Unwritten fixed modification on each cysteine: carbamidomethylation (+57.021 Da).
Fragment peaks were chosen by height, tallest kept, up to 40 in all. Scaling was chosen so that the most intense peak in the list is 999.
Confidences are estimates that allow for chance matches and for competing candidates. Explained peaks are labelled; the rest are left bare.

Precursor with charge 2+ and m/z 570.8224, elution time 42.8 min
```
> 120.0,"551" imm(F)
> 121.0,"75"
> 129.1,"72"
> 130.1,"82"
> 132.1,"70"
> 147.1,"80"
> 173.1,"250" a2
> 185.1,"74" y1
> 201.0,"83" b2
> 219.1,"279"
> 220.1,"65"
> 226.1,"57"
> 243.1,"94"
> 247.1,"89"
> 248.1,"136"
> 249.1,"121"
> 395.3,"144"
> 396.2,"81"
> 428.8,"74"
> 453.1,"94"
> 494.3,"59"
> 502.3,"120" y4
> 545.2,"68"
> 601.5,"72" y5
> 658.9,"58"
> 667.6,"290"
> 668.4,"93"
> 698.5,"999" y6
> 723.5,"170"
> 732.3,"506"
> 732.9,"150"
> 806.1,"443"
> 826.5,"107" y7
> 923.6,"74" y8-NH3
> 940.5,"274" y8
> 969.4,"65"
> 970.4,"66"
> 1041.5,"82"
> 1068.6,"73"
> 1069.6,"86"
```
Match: SINQPVAFVR[+10.0083]
Match confidence: 99%
Modified residues: a heavy SILAC label on R10 | Molecular formula: C45[13C]6H83N11[15N]4O14 | Monoisotopic mass: 1139.6327 Da | Share of listed intensity explained: 41% | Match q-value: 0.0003 | Species: Homo sapiens | Observed mass: 1139.630 Da | Order not fixed by the main ion series: S1-I2, A7-V9

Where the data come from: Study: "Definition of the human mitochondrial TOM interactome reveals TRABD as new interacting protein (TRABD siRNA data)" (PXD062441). Sample species: Homo sapiens. Protease for the digest: trypsin. Fragmentation by HCD; spectra measured on Orbitrap Ascend. Expect fragment mass errors of up to 0.5 m/z.